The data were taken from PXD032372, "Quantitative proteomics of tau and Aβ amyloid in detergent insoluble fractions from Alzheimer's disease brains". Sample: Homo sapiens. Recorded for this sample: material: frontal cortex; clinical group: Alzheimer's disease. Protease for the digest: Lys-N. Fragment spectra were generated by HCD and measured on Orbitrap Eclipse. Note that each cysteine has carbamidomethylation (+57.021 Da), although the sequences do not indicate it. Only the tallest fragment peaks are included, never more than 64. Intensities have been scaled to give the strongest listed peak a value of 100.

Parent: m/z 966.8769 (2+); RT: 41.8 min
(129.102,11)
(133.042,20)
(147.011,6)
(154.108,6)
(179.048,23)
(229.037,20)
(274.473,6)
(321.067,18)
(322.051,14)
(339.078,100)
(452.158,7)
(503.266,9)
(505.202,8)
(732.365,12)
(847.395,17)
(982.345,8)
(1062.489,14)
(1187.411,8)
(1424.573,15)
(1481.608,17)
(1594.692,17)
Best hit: KCTLTQDSQCSDGLCC, secure
Molecular formula: C72H121N23O31S4; Calculated mass: 1931.7482 Da; Precursor error: -4.6 ppm; Backbone bonds with an ion: 8 of 15; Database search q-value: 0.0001; Protein match: Disintegrin and metalloproteinase domain-containing protein 22 (ADAM22, Q9P0K1); Order not fixed by the main ion series: K1-L4, T5-Q6, S8-Q9, C10-D12
Explained peaks: {"imm C(cam)": 133.042, "y1": 179.048, "y2-18": 321.067, "y2": 339.078, "y3": 452.158, "b4": 503.266, "b6": 732.365, "b7": 847.395, "b9": 1062.489, "b12": 1424.573, "b13": 1481.608, "b14": 1594.692}